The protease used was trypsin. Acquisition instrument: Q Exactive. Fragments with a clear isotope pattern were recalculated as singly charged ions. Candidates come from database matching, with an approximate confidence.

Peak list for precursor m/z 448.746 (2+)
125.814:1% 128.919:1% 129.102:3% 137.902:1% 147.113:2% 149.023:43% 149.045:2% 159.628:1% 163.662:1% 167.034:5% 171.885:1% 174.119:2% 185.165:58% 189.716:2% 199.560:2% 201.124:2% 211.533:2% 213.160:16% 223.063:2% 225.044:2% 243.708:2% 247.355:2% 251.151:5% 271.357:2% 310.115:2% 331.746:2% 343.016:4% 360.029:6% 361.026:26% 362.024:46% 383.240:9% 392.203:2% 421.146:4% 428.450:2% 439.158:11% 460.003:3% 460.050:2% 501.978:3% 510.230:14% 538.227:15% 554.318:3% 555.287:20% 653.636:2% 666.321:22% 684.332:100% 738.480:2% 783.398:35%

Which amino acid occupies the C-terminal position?
Lysine (K).

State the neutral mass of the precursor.
895.477 Da. Working: subtract the proton mass 1.00728 from the m/z, then multiply by 2.

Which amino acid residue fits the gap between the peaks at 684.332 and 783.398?
The distance between the peaks is 99.066, which fits the residue mass of valine (V), 99.068.

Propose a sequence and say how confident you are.
IVEGDHVK 0.95

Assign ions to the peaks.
{"y1-H2O": 129.102, "y1": 147.113, "a2": 185.165, "b2": 213.160, "GDH internal": 310.115, "y3": 383.240, "y7(2+)": 392.203, "EGDH internal": 439.158, "y5": 555.287, "y6-H2O": 666.321, "y6": 684.332, "y7": 783.398}

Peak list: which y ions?
y1, y3, y5, y6 and y7.

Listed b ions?
b2.

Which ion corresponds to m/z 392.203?
m/z 392.203 is assigned as y7(2+), that is, the last 7 residues (VEGDHVK), charge 2+.